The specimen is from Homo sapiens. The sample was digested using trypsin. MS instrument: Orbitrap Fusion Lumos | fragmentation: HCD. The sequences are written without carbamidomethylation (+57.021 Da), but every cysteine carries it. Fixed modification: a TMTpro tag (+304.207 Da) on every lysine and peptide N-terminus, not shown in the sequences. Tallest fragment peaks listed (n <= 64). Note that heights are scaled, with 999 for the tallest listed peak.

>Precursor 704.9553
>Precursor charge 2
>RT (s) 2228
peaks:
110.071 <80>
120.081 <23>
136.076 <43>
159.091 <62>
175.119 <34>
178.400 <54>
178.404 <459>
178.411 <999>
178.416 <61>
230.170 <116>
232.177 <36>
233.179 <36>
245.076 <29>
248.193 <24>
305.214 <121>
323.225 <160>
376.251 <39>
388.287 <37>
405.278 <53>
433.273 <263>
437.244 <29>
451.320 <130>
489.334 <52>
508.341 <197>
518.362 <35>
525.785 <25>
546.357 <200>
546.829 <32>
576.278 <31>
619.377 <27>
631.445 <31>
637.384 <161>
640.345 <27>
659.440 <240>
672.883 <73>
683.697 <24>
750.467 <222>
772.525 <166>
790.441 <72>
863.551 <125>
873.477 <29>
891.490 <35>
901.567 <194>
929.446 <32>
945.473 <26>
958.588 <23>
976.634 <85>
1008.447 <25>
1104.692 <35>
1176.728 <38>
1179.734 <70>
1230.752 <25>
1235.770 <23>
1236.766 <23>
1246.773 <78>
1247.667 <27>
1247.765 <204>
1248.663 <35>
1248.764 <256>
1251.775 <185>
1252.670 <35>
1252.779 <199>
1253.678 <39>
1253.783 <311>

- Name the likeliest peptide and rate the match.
  QLILEGK
Confidence in the match: 99%

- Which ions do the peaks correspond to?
  433.273 (b1+), 659.440 (b3+), 750.467 (y4+), 546.357 (b2+), 508.341 (y2+), 901.567 (b5+), 772.525 (b4+), 637.384 (y3+), 451.320 (y1+), 863.551 (y5+), 305.214 (tag ion), 976.634 (y6+), 405.278 (a1+), 518.362 (a2+), 631.445 (a3+), 619.377 (y3-H2O+), 958.588 (b6+)

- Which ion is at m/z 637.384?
  Assignment for m/z 637.384: y3+, i.e. the last 3 residues (EGK), charge 1+.

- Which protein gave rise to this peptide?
  Probable ATP-dependent RNA helicase DDX49 (DDX49, Q9Y6V7), residues 415 to 421.

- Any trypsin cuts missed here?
  It has none.